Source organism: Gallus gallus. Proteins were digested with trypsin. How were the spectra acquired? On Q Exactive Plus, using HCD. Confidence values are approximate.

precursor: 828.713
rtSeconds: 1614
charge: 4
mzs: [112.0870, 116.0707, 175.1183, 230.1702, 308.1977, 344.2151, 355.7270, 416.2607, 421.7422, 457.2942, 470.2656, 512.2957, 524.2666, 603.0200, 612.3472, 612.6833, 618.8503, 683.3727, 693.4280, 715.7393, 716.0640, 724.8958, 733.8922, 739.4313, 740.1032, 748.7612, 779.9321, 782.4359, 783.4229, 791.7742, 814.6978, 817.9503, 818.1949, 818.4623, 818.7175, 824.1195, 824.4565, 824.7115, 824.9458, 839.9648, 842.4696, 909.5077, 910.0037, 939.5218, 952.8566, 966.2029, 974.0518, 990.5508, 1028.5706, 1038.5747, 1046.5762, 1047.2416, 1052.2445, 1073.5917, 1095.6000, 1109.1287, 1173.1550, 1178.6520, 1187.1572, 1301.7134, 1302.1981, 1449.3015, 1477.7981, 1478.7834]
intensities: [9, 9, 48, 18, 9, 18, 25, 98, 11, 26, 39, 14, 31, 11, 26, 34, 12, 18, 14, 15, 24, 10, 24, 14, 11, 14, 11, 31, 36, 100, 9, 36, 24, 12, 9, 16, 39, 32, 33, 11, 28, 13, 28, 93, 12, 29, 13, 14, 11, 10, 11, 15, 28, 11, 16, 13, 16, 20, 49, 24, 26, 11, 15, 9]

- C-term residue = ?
  Arginine, symbol R.

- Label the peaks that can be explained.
  imm(R-NH3) 112.0870; y_1 175.1183; cleaved tag 230.1702; internal PPL 308.1977; b_1 344.2151; b_4++ 355.7270; y_3 416.2607; y_7++ 421.7422; b_2 457.2942; y_8++ 470.2656; b_7++ 512.2957; internal PPLTD 524.2666; b_14+++ 612.3472; b_14+++ isotope 612.6833; b_9++ 618.8503; b_10++ 683.3727; b_4-NH3 693.4280; b_17+++ 715.7393; b_11-H2O++ 724.8958; b_11++ 733.8922; b_18+++ 748.7612; b_12++ 783.4229; b_19+++ 791.7742; b_20+++ 824.1195; precursor-NH3++++ 824.4565; precursor-NH3++++ isotope 824.7115; b_13++ 839.9648; y_7 842.4696; b_14-NH3++ 909.5077; b_14-NH3++ isotope 910.0037; y_8 939.5218; b_24+++ 966.2029; y_17++ 974.0518; y_18++ 1038.5747; b_26+++ 1046.5762; y_19++ 1095.6000; b_19-NH3++ 1178.6520; b_19++ 1187.1572; y_23++ 1301.7134; y_13 1477.7981

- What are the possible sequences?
  1. (+229.16)-NLPRPSEVNETVLRPVNVEPPLTDLQR (0.99)

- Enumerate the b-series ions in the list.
  b1, b2, b4, b7, b9, b10, b11, b12, b13, b14, b17, b18, b19, b20, b24 and b26.

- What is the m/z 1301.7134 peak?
  m/z 1301.7134 is assigned as y_23++, that is, the last 23 residues (PSEVNETVLRPVNVEPPLTDLQR), charge 2+.

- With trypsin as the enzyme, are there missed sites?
  It has none.

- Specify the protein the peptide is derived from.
  Cell division cycle 5 like (CDC5L, A0A8V0XY25), residues 1151 to 1177.